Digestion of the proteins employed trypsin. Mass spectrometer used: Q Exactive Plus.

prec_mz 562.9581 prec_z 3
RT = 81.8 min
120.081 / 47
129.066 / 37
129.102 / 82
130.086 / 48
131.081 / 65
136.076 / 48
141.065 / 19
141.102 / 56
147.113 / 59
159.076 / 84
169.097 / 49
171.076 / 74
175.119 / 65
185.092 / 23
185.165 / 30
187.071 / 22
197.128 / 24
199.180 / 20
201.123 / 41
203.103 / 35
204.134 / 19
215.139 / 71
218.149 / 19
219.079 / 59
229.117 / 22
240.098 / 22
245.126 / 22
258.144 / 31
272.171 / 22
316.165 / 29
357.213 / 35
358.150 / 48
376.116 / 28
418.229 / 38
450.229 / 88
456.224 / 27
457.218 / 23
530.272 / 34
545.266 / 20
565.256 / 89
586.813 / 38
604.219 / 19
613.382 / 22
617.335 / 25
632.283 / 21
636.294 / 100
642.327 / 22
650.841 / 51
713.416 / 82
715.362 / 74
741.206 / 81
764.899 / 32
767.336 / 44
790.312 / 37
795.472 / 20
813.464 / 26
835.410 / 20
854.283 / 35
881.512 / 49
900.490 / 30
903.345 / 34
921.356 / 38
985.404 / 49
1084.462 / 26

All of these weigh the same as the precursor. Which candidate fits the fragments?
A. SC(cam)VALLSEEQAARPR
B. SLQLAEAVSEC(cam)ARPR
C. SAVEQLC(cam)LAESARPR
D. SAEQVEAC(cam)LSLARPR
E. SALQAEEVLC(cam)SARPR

Best fit: C

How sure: 99%
Annotation: 131.081 = a2; 141.065 = b2-H2O; 159.076 = b2; 175.119 = y1; 258.144 = b3; 272.171 = y2; 530.272 = y9++; 586.813 = y10++; 642.327 = y11-NH3++; 650.841 = y11++; 715.362 = y12++; 764.899 = y13++
Apparently also in the isolation window: DMGYHVSMMADSTSR (3+), giving 450.229 = y4; 565.256 = y5; 604.219 = b5; 636.294 = y6; 767.336 = y7; 790.312 = b7; 921.356 = b8; 985.404 = y9